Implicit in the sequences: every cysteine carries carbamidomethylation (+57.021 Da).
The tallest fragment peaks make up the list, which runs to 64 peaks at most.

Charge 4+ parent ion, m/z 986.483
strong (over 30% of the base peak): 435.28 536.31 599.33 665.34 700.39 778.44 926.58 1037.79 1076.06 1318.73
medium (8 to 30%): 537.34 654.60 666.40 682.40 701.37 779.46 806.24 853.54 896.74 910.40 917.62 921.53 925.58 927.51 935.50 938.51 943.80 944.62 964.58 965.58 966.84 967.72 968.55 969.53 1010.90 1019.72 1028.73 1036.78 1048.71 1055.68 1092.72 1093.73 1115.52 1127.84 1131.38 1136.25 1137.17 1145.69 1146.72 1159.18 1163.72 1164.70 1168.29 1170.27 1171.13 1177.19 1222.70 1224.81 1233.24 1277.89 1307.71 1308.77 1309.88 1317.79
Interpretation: VCPIETPEGPNIGLIN(+0.98)SLSVYAQTNEYGFLETPYR [25%] / VCPIETPEGPN(+0.98)IGLINSLSVYAQTNEYGFLETPYR [20%] / VCPIETPEGPNIGLINSLSVYAQTNEYGFLETPYR at M+1 [20%]
Explained peaks (top candidate):
y3 435.28
y4 536.31
y4 iso1 537.34
b5 599.33
y5 665.34
y5 iso1 666.40
b6-H2O 682.40
b6 700.39
b6 iso1 701.37
y6 778.44
y7 925.58
b8 or y15^2 926.58
b18-H2O^2 944.62
y17^2 1019.72
b20-H2O^2 1037.79
y18^2 1076.06
y9 1145.69
b22^2 1163.72
y20^2 1177.19
b12 1307.71
y23^2 1318.73

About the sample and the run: Digestion: trypsin. MS/MS acquired on LTQ Orbitrap Velos. Fragment masses are of low resolution, good to about 0.5 m/z.